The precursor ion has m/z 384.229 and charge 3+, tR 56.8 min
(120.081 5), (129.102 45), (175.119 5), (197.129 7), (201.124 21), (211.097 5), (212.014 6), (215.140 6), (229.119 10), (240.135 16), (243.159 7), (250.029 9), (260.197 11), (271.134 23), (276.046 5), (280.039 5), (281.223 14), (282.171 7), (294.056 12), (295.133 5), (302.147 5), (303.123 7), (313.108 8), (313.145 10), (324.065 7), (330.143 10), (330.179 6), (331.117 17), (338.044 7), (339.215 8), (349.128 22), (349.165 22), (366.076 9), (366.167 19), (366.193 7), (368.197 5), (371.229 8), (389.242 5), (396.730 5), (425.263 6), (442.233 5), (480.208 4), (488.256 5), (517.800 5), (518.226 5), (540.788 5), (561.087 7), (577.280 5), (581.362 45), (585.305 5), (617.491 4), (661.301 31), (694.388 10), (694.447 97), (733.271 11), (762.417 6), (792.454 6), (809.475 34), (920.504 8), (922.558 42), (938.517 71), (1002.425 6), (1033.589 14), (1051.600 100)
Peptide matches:
1. VEIDLRHRI: firm
Modified residues: none
Formula: C50H87N17O14
Theoretical neutral mass: 1149.6618 Da
Intensity explained: 41%
Bond coverage: 6 of 8
Source protein: F-box only protein 31 (FBXO31, Q5XUX0)
Position in protein: 344-352
Taxon: Homo sapiens
Precursor neutral mass: 1149.665 Da
Order not fixed by the main ion series: H7-I9
Fragment annotation:
mz,ion
425.263,y3
581.362,y4
694.447,y5
809.475,y6
922.558,y7
1051.600,y8
229.119,b2
339.215,y5-NH3++
792.454,y6-NH3
396.730,y6-NH3++
1033.589,y8-H2O
201.124,a2

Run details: Sample species: Homo sapiens. Sample details: material: primary tumor tissue (large intestine); clinical group: mucinous adenocarcinoma; extract: HLA class I peptides (W6/32 immunoprecipitation). Digestion protocol: none (no protease). Note that the instrument was Orbitrap Ascend.